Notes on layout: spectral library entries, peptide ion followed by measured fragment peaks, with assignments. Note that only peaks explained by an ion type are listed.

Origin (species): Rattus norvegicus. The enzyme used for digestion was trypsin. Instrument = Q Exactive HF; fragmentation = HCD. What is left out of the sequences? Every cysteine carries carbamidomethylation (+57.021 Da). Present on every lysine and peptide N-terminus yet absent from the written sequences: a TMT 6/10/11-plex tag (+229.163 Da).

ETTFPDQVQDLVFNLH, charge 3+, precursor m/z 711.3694
'101.07': 16 Q immonium
'110.07': 28 H immonium
'120.08': 29 F immonium
'156.08': 38 y1
'213.09': 20 internal PD
'228.13': 8 internal QV
'229.12': 6 internal DL
'230.17': 14 whole tag
'244.09': 9 internal DQ
'262.12': 7 internal FN
'269.16': 14 y2
'341.15': 42 internal PDQ
'383.20': 12 y3
'530.27': 26 y4
'543.30': 8 b3-H2O
'561.31': 30 b3
'629.34': 12 y5
'680.38': 14 a4
'690.37': 14 b4-H2O
'708.38': 100 b4
'742.43': 9 y6
'857.45': 12 y7
'920.46': 26 b6
'985.51': 7 y8
'1048.52': 27 b7
'1147.58': 8 b8
Assignment confidence: 99%

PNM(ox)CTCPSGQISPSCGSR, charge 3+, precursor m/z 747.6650
'133.04': 31 C(cam) immonium
'175.12': 15 y1
'230.17': 34 whole tag
'332.15': 15 y6++
'370.17': 39 internal PSGQ
'441.27': 12 b2
'588.30': 20 b3
'663.29': 59 y6
'750.32': 100 y7
'849.38': 28 b5
'863.41': 54 y8
'945.41': 17 b6-CH4SO
'981.42': 13 a6
'991.46': 14 y9
'1009.41': 73 b6
'1048.49': 20 y10
'1232.56': 43 y12
Assignment confidence: 98%